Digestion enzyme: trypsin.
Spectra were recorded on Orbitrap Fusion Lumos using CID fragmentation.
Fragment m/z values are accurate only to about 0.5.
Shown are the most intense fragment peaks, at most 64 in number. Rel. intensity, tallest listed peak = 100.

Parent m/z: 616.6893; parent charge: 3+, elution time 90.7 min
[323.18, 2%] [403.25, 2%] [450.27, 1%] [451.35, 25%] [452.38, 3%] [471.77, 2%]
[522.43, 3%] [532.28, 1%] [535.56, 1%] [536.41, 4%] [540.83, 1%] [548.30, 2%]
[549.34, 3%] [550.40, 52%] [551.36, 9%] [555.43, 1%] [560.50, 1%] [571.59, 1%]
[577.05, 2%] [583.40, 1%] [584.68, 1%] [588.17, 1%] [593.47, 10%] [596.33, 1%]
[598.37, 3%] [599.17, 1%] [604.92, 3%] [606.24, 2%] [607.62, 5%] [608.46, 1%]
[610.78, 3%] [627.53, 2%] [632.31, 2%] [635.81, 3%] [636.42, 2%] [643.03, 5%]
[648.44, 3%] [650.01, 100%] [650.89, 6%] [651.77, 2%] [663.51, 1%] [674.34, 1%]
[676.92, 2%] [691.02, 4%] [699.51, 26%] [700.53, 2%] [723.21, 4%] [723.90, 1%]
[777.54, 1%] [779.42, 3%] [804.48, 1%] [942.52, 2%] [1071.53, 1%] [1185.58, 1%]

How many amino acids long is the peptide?
10 residues in total.

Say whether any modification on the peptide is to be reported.
Yes, as follows: a TMTpro tag on the N-terminus and a TMTpro tag on K10.

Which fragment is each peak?
m/z 451.35: y_1
m/z 550.40: y_2
m/z 632.31: b_3
m/z 779.42: b_4
m/z 942.52: b_5
m/z 536.41: b_6++
m/z 593.47: b_7++
m/z 650.01: b_8++
m/z 699.51: b_9++ or y_9-H2O++
m/z 610.78: p-H2O+++
m/z 452.38: y_1 isotope
m/z 551.36: y_2 isotope

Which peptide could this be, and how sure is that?
(+304.21)-QAQFYENIVK(+304.21)
Confidence: 99%

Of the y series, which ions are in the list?
y1 and y2.

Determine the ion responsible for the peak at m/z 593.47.
Peak at m/z 593.47, assigned b_7++: the first 7 residues (QAQFYEN), charge 2+.

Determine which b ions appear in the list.
b3, b4, b5, b6, b7 and b8.